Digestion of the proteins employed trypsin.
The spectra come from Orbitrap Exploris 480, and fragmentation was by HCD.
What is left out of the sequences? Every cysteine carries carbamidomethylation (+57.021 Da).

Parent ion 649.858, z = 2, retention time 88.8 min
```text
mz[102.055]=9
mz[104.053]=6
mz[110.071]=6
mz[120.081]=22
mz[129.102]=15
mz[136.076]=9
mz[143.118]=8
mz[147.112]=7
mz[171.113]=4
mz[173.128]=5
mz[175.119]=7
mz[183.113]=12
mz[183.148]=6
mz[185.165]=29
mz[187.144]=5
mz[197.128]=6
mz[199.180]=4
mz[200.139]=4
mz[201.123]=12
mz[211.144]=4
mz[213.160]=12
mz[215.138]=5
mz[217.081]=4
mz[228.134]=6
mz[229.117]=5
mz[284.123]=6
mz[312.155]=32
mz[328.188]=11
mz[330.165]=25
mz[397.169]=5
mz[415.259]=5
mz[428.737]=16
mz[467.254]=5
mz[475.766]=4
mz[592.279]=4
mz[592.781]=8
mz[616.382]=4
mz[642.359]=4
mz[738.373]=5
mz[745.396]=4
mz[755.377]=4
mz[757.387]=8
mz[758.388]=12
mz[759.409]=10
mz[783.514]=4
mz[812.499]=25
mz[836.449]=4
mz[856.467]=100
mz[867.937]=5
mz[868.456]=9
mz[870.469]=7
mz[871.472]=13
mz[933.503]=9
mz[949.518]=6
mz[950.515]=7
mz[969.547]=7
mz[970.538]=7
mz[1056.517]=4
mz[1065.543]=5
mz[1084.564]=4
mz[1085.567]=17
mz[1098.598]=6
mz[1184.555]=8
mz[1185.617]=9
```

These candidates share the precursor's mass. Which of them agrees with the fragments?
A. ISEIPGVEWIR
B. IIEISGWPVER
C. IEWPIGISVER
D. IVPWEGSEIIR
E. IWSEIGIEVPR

Option A.

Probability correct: 99%
Explained peaks: 102.055: imm E | 173.128: a2 | 175.119: y1 | 183.113: b2-H2O | 201.123: b2 | 312.155: b3-H2O | 330.165: b3 | 428.737: y7++ | 759.409: y6 | 856.467: y7 | 969.547: y8 | 1098.598: y9 | 1185.617: y10